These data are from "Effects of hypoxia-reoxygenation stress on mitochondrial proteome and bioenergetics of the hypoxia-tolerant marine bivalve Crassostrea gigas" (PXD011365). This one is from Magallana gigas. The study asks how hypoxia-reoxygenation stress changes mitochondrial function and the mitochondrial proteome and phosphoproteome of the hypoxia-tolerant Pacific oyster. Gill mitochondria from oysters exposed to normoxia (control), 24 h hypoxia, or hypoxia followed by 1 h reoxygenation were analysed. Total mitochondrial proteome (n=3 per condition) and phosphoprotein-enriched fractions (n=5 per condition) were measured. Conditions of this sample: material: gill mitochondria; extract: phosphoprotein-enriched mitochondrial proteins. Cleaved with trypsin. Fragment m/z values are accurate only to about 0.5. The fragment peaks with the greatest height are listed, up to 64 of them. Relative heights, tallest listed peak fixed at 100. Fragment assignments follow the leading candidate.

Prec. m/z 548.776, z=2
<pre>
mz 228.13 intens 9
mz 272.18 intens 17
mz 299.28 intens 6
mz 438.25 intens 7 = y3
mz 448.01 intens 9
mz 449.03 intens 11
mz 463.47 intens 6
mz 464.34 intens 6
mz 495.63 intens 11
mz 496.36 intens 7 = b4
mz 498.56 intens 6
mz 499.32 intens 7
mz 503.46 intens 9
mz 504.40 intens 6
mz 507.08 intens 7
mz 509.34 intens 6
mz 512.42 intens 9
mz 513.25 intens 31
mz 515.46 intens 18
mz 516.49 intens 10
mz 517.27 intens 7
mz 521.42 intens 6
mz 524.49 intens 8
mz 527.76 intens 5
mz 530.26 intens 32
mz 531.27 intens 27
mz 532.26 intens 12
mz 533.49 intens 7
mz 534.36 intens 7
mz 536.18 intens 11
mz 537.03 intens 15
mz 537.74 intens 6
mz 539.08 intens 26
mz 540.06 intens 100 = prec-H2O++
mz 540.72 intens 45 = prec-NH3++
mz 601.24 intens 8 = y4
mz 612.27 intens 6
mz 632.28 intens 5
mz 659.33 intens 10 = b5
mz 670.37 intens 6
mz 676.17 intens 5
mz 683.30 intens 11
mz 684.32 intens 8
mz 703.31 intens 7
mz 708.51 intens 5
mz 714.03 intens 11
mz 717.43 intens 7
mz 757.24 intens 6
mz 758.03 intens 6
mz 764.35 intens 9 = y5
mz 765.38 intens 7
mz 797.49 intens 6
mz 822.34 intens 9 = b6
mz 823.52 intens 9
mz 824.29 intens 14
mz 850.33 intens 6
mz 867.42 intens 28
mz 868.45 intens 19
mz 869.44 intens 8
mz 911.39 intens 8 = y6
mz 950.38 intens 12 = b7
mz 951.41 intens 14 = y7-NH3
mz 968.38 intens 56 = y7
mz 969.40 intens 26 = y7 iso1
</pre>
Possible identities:
1. KGFYYYQK [99%]
Elemental formula: C55H73N11O13
Explained intensity: 37%
Bond coverage: 7 of 7
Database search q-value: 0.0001
Measured neutral mass: 1095.537 Da